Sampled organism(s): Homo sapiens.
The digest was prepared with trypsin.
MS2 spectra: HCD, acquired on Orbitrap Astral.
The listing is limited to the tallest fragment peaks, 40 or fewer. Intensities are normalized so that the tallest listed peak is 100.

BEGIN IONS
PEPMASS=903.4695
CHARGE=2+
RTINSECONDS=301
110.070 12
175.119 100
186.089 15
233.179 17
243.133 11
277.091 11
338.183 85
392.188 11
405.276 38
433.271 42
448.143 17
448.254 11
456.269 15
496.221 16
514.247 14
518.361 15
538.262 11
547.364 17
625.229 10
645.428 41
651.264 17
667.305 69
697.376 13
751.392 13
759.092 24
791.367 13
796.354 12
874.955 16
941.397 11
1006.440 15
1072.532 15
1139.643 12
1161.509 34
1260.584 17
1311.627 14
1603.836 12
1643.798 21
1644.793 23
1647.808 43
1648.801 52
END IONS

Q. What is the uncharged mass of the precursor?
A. Multiplying (m/z − 1.00728) by 2 gives a neutral mass of 1804.924 Da.

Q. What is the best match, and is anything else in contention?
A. (tmtpro)-QLVHELDEAEYR
Reliability: firm, 99%
Other contenders: none in contention

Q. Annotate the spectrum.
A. {"y1": 175.12, "y2": 338.18, "y5": 667.31, "b1": 433.27, "b3": 645.43, "a1": 405.28, "y9": 1161.51, "y10": 1260.58, "y8-H2O": 1006.44, "a2": 518.36, "imm(H)": 110.07, "b7": 1139.64, "y4": 538.26, "EL internal": 243.13}

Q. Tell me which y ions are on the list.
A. y1, y2, y4, y5, y9 and y10.